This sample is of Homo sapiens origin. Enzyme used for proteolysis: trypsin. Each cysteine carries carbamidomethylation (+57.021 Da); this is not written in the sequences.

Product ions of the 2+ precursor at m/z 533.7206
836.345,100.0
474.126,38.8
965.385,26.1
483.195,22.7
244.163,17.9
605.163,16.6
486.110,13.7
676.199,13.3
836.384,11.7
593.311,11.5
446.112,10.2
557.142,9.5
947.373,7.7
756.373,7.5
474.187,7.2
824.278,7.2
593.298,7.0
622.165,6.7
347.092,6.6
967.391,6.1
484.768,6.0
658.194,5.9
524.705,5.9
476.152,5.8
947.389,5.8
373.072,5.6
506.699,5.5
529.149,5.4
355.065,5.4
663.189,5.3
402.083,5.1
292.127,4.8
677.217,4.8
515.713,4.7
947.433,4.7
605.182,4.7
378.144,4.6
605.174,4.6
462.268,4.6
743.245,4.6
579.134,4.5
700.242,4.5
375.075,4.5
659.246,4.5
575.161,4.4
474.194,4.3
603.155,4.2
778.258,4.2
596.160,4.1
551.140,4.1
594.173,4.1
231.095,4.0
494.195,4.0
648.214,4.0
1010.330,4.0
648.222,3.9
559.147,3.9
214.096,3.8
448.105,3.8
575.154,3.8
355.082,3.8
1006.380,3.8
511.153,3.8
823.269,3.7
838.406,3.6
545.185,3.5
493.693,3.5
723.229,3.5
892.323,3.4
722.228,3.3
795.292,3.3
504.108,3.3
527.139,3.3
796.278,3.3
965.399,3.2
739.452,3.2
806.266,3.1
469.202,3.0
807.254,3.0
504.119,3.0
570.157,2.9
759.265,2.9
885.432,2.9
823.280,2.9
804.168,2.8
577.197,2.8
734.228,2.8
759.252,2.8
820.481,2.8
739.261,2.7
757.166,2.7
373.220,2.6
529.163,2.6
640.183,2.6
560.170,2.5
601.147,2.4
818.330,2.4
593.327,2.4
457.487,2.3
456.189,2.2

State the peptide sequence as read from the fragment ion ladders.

Given a precursor m/z of 533.7206 and a charge of 2+, the neutral mass equals 1065.427 Da.

y series, read from the C-terminus, starting from water plus a proton (19.018):
y2 244.163: +225.145 = a gap (could be K + P, in either order)
y4 462.268: +218.105 = a gap (could be A + F, in either order)
y5 593.311: +131.043 = M
y6 836.345: +243.034 = Y(+79.97)
y7 965.385: +129.040 = E
The last y ion falls 101.05 short of MH+, which corresponds to T

b ions: N-terminus first, starting mass one proton (1.007):
b2 231.095: +230.088 = a gap (could be E + T, in either order)
b3 474.126: +243.031 = Y(+79.97)
b4 605.163: +131.037 = M
b5 676.199: +71.036 = A
b6 823.269: +147.070 = F
Spacing between the final b ion and MH+ minus water: 225.15 = a gap (could be K + P, in either order)

That gives TEY(+79.97)MAF(225.145 Da); these steps do not settle the rest.

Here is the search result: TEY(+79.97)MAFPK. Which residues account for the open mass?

Gap 225.145 -> PK (225.148)
Its calculated mass is 1065.424 Da, and the precursor gives 1065.427.

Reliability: confident
Fragment matches: 231.10: b2; 244.16: y2; 373.22: y3-H2O; 375.08: int. Y(+79.97)M; 446.11: int. Y(+79.97)MA; 462.27: y4; 474.13: b3; 474.19: y7-H2O++; 483.20: y7++; 486.11: int. EY(+79.97)M-H2O; 504.12: int. EY(+79.97)M; 524.71: precursor-H2O++; 575.15: int. EY(+79.97)MA; 593.31: y5; 605.16: b4; 658.19: b5-H2O; 676.20: b5; 823.27: b6; 836.35: y6; 947.37: y7-H2O; 965.39: y7